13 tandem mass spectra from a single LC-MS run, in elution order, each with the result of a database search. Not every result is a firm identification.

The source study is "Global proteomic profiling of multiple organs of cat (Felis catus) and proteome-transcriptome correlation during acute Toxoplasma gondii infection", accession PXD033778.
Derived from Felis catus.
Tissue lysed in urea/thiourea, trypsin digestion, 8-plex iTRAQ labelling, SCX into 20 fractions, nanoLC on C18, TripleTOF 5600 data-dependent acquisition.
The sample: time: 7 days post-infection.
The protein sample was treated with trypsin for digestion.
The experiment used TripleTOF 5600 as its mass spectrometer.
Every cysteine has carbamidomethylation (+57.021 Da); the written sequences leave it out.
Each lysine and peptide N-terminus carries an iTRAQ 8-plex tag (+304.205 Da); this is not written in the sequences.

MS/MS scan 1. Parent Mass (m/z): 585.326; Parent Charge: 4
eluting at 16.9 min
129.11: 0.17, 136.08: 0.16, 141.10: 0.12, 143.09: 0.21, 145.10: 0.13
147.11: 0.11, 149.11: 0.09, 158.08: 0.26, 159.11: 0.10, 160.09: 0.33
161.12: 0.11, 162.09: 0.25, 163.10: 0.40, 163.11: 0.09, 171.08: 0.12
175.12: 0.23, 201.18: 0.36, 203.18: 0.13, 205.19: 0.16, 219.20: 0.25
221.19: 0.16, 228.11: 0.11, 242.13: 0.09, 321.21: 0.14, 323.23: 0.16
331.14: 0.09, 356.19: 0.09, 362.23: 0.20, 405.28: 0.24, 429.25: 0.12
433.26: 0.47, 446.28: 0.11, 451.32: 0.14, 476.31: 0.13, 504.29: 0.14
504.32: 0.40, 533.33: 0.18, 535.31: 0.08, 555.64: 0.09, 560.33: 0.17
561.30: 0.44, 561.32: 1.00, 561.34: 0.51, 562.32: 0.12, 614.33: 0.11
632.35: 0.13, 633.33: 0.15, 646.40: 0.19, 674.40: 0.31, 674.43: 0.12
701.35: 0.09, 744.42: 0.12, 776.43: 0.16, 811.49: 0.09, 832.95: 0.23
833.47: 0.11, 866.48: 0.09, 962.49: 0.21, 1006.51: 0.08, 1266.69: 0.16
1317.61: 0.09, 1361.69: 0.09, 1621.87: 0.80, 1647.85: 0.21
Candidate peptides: no confident match

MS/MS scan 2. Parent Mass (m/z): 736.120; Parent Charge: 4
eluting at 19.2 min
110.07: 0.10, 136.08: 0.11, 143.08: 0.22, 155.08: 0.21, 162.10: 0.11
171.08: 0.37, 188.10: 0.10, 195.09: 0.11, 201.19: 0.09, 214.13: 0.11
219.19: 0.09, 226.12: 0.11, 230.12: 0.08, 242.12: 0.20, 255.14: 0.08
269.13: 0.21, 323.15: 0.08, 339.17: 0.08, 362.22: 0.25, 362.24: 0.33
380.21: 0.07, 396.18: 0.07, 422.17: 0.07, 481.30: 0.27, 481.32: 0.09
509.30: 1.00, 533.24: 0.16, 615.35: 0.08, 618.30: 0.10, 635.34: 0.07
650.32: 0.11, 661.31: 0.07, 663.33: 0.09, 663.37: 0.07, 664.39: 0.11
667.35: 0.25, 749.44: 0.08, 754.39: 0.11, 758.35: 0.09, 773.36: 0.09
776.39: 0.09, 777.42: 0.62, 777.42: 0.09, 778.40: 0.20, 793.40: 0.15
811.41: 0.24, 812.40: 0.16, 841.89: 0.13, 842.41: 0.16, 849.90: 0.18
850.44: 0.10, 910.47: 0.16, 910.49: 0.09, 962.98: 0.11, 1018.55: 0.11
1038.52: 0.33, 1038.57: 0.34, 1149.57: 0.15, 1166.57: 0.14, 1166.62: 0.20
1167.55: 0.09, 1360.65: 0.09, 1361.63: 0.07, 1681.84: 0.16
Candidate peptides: not identified

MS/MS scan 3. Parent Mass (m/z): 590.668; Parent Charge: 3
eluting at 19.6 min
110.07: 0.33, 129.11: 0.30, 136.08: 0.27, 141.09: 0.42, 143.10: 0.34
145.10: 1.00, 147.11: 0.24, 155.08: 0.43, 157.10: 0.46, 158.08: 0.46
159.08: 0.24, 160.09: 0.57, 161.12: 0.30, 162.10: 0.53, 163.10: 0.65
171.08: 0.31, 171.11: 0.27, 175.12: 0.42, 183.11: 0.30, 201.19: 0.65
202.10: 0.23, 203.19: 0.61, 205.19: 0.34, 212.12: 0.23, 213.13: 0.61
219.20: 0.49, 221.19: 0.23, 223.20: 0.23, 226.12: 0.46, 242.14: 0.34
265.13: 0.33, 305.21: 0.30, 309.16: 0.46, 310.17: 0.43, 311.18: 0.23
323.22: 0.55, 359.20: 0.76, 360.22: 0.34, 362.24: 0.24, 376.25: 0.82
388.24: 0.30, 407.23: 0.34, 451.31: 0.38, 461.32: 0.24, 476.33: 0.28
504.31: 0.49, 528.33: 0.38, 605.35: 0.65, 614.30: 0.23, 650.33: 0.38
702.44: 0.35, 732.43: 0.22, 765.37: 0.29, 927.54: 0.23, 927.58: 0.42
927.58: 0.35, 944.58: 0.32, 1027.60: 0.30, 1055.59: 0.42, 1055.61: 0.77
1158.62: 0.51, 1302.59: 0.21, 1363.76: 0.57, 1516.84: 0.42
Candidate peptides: not identified

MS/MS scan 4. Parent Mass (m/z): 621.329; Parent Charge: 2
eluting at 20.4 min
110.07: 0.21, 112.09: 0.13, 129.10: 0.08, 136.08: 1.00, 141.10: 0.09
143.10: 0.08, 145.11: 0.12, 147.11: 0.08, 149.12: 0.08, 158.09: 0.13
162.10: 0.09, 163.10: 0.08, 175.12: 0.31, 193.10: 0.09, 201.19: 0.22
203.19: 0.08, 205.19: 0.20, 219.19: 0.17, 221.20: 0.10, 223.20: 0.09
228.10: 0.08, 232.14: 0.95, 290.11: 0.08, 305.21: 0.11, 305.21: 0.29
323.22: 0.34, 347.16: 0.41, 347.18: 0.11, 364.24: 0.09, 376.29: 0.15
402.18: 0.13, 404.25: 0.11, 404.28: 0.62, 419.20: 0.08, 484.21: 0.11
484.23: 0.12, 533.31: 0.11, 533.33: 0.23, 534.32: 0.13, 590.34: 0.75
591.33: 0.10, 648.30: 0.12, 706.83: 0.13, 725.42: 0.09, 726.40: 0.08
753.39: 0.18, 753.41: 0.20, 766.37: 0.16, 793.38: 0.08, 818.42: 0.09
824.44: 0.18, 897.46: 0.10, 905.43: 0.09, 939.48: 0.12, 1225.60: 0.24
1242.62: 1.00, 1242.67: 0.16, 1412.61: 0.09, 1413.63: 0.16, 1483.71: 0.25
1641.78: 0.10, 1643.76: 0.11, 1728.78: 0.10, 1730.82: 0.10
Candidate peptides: no peptide assigned

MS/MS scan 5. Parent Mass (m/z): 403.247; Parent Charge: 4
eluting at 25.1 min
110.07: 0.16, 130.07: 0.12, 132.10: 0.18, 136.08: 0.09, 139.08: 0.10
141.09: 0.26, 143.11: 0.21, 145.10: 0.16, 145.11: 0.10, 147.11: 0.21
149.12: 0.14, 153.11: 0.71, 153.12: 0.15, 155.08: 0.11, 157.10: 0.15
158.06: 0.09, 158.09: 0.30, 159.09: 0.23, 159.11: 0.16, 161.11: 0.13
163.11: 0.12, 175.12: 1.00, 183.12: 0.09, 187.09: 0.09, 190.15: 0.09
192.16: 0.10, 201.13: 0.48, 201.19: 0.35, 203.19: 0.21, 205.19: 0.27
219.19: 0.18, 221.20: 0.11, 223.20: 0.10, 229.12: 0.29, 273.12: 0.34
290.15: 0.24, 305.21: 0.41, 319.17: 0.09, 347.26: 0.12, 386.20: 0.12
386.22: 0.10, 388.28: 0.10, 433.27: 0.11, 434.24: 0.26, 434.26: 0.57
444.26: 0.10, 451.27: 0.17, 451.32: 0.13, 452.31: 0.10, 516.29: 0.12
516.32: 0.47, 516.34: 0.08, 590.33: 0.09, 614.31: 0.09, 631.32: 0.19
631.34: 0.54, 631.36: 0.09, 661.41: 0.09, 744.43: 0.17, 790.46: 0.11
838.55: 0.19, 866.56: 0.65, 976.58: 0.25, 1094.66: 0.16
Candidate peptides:
  EKLDILDR (confidence 0.90)
PTMs: only the fixed ones
Assignments:
110.07: 0.16 [n/a], 130.07: 0.12 [n/a], 132.10: 0.18 [n/a], 136.08: 0.09 [n/a], 139.08: 0.10 [n/a]
141.09: 0.26 [n/a], 143.11: 0.21 [n/a], 145.10: 0.16 [n/a], 145.11: 0.10 [n/a], 147.11: 0.21 [n/a]
149.12: 0.14 [n/a], 153.11: 0.71 [n/a], 153.12: 0.15 [n/a], 155.08: 0.11 [n/a], 157.10: 0.15 [n/a]
158.06: 0.09 [n/a], 158.09: 0.30 [y1-NH3], 159.09: 0.23 [n/a], 159.11: 0.16 [n/a], 161.11: 0.13 [n/a]
163.11: 0.12 [n/a], 175.12: 1.00 [y1], 183.12: 0.09 [n/a], 187.09: 0.09 [n/a], 190.15: 0.09 [n/a]
192.16: 0.10 [n/a], 201.13: 0.48 [n/a], 201.19: 0.35 [n/a], 203.19: 0.21 [n/a], 205.19: 0.27 [n/a]
219.19: 0.18 [n/a], 221.20: 0.11 [n/a], 223.20: 0.10 [n/a], 229.12: 0.29 [n/a], 273.12: 0.34 [y2-NH3]
290.15: 0.24 [y2], 305.21: 0.41 [n/a], 319.17: 0.09 [n/a], 347.26: 0.12 [n/a], 386.20: 0.12 [y3-NH3]
386.22: 0.10 [n/a], 388.28: 0.10 [n/a], 433.27: 0.11 [n/a], 434.24: 0.26 [n/a], 434.26: 0.57 [b1]
444.26: 0.10 [n/a], 451.27: 0.17 [n/a], 451.32: 0.13 [n/a], 452.31: 0.10 [n/a], 516.29: 0.12 [n/a]
516.32: 0.47 [y4], 516.34: 0.08 [n/a], 590.33: 0.09 [n/a], 614.31: 0.09 [y5-NH3], 631.32: 0.19 [n/a]
631.34: 0.54 [y5], 631.36: 0.09 [n/a], 661.41: 0.09 [n/a], 744.43: 0.17 [y6], 790.46: 0.11 [n/a]
838.55: 0.19 [a2], 866.56: 0.65 [b2], 976.58: 0.25 [n/a], 1094.66: 0.16 [b4]

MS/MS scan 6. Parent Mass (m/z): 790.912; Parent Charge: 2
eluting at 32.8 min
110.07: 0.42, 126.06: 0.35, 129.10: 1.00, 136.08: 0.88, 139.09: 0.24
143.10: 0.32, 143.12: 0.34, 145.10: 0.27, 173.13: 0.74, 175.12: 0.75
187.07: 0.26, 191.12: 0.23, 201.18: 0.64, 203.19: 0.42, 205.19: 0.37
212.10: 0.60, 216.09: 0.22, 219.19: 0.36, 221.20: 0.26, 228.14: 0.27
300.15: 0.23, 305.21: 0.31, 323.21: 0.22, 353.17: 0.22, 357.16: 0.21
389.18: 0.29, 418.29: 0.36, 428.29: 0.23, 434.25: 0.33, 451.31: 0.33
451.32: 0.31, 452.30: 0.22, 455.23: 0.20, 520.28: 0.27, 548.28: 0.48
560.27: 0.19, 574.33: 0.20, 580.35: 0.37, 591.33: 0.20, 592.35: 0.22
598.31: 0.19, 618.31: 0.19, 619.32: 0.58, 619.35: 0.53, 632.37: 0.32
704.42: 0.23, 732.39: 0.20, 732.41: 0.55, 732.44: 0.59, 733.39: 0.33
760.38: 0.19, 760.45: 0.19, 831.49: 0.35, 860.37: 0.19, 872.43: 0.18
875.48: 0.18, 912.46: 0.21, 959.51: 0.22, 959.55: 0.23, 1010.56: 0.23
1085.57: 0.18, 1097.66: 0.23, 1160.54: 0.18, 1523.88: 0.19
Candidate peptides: not identified

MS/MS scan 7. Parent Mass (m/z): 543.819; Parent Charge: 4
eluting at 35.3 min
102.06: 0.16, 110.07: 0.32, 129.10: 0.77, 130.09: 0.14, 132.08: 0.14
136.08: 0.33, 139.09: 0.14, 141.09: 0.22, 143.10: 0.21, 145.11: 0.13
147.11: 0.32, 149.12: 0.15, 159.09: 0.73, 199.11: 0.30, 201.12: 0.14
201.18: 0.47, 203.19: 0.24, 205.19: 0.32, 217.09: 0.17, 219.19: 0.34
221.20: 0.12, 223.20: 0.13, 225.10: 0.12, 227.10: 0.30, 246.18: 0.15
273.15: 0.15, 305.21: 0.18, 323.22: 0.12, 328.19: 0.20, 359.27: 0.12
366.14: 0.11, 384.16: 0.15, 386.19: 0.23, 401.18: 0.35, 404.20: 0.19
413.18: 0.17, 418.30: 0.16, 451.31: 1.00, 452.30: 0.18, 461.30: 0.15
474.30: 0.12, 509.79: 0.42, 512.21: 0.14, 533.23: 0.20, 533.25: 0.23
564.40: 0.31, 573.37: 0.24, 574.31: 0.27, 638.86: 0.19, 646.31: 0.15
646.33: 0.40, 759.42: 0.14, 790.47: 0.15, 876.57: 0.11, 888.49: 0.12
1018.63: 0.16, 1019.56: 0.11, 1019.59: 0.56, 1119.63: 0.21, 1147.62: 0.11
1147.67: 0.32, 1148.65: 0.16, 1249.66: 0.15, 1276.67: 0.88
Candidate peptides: unidentified

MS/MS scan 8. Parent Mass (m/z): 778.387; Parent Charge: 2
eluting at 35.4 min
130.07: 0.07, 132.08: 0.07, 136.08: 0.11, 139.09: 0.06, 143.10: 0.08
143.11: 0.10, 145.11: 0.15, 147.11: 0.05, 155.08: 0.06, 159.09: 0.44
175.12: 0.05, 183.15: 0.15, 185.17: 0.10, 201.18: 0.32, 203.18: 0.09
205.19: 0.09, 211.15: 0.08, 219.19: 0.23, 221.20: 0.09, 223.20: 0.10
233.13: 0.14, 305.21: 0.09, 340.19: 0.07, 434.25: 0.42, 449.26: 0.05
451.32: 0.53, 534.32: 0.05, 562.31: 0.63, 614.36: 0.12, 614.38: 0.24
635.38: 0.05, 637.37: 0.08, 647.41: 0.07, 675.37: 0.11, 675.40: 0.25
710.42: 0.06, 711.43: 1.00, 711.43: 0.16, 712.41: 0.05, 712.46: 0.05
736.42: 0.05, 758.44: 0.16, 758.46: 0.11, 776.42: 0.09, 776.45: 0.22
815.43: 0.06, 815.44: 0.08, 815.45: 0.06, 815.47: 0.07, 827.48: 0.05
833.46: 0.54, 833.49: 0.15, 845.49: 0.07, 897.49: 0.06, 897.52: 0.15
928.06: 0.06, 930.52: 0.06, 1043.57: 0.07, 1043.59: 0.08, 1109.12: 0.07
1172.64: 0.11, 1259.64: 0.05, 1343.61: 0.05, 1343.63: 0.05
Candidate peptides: no peptide assigned

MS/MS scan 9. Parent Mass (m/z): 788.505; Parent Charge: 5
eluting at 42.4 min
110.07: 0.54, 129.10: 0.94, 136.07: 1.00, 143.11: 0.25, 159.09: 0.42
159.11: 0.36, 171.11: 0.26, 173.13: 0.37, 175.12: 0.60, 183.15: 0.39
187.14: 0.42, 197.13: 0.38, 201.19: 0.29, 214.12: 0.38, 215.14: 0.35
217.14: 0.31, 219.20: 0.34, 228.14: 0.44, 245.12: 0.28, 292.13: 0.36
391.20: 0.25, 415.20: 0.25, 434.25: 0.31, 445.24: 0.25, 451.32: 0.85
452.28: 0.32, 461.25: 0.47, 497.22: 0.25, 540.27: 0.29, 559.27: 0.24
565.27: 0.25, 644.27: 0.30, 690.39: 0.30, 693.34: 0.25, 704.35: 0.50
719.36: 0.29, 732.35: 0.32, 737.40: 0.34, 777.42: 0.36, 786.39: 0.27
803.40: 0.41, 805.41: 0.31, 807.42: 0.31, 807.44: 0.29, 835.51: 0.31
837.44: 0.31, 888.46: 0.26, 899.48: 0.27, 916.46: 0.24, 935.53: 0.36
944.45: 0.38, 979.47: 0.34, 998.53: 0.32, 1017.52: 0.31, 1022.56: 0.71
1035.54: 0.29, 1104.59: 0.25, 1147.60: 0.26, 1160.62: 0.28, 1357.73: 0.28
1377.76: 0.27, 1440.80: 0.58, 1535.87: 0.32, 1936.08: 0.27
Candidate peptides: not identified

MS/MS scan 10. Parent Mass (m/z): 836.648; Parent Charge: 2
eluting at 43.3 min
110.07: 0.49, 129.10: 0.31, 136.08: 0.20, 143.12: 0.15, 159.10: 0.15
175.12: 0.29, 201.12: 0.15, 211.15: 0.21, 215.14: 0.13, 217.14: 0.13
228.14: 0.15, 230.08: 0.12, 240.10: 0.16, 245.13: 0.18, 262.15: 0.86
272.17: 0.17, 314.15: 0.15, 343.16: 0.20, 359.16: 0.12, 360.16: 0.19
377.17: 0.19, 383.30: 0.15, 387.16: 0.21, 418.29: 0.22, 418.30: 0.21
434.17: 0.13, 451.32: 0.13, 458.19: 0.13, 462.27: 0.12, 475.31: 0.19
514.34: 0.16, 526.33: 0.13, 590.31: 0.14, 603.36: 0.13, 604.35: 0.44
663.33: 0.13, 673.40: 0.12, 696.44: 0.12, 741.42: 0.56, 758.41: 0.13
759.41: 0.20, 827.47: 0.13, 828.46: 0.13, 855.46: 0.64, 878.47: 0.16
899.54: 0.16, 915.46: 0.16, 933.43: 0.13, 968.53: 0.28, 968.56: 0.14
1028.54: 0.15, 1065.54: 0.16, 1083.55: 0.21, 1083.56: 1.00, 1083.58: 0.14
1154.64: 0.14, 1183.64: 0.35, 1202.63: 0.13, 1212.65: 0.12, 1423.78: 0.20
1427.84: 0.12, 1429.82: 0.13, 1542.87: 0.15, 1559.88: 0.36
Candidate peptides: no reliable match

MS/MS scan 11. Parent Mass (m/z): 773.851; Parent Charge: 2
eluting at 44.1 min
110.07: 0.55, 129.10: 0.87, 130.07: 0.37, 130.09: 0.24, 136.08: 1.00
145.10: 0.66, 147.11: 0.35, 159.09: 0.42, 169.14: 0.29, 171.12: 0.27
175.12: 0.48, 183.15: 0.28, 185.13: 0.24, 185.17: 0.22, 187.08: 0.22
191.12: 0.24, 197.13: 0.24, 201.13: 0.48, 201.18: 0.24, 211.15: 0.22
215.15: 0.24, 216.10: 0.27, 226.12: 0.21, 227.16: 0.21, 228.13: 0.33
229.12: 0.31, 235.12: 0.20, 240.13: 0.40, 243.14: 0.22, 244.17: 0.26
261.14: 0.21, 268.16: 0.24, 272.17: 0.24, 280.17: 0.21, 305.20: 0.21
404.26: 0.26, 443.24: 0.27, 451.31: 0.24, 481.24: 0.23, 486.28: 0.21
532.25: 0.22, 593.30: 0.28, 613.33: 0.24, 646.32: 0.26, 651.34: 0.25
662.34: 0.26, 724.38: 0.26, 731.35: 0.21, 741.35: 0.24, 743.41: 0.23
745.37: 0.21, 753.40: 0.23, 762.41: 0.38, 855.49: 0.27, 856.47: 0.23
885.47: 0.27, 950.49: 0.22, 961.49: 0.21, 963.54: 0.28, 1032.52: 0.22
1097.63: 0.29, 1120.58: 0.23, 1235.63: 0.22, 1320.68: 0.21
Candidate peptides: unassigned

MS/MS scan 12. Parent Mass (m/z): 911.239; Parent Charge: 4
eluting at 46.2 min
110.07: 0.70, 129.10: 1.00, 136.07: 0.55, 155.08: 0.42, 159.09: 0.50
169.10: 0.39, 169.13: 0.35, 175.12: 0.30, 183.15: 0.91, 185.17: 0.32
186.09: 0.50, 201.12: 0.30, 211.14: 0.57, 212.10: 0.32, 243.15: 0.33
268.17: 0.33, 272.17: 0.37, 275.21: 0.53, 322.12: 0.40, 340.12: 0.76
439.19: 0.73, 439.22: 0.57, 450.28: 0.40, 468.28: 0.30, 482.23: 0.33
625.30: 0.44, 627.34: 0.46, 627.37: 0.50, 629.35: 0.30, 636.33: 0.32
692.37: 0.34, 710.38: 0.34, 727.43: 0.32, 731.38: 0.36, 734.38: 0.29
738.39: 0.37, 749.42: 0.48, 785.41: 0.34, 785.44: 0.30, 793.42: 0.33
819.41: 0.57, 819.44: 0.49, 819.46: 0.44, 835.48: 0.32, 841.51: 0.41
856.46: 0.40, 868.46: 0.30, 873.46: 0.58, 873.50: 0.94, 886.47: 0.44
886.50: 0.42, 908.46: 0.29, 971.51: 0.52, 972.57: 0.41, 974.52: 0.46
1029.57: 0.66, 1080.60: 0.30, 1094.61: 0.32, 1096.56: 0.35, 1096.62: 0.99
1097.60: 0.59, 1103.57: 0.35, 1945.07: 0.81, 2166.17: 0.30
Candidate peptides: none found

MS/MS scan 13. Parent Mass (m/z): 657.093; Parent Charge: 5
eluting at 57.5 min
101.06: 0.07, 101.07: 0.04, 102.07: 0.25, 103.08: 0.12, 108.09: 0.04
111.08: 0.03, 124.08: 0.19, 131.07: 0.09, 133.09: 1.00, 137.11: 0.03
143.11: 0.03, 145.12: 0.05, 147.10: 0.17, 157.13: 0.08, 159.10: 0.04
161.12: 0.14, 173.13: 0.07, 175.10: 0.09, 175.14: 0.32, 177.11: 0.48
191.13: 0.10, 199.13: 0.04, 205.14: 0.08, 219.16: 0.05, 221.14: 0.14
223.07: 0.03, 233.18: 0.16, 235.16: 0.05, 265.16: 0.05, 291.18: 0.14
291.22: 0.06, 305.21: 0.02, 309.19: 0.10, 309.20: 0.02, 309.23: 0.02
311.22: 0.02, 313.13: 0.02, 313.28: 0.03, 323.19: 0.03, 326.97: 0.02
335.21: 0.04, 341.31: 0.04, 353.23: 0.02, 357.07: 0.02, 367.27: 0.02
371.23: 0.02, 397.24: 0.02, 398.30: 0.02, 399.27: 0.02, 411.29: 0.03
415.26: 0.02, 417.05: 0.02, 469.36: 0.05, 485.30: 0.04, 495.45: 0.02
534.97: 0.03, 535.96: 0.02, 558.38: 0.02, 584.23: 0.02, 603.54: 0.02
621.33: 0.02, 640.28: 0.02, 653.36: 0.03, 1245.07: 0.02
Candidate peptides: no peptide assigned